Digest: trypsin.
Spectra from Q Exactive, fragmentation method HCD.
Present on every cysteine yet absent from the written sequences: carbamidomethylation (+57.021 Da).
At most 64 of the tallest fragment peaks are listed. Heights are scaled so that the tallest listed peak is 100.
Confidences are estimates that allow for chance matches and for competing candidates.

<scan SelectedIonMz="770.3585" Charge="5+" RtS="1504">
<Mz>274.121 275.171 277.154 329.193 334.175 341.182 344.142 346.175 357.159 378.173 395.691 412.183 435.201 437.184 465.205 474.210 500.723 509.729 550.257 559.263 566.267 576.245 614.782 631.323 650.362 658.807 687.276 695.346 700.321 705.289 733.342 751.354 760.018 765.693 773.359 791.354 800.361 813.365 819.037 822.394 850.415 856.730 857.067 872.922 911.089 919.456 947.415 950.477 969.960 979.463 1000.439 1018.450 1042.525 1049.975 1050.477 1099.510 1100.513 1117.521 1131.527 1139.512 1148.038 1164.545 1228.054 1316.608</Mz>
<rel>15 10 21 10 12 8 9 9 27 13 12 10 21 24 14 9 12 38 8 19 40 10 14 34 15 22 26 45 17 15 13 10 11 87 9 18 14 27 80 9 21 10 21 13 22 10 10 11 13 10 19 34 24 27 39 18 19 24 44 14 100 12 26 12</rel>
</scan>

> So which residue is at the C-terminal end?
K, lysine.

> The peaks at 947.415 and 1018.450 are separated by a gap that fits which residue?
Spacing 71.035 -> alanine (A), residue mass 71.037.

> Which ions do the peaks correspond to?
275.171 is y3 +GAK; 435.201 is y4 +C; 631.323 is y6 +PV; 791.354 is y7 +C; 919.456 is y8 +K; 1131.527 is y10 +PD; 566.267 is y10++; 1316.608 is y12 +NA; 658.807 is y12++; 822.394 is y15++ +VLD; 872.922 is y16++ +T; 969.960 is y18++ +GH; 1049.975 is y19++ +C; 700.321 is y19+++; 1099.510 is y20++ +V; 733.342 is y20+++; 1148.038 is y21++ +P; 765.693 is y21+++; 1228.054 is y22++ +C; 819.037 is y22+++; 856.730 is y23+++ +I; 911.089 is y24+++ +Y; 705.289 is b6; 947.415 is b8 +LE; 474.210 is b8++; 1018.450 is b9 +A; 509.729 is b9++; 1117.521 is b10 +V; 559.263 is b10++; 412.183 is b4-H2O; 687.276 is b6-H2O; 344.142 is b6-H2O++; 800.361 is b7-H2O; 465.205 is b8-H2O++; 1000.439 is b9-H2O; 500.723 is b9-H2O++; 550.257 is b10-H2O++; 274.121 is int. IC; 277.154 is int. YI; 334.175 is int. AVY; 341.182 is int. PDK; 357.159 is int. CPV; 437.184 is int. YIC; 857.067 is y23+++ iso1; 1050.477 is y19++ iso1

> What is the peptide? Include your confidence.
{"EGKDM(ox)QLEAVYICPVCGHTVLDNAPDKCPVCGAK": 0.99}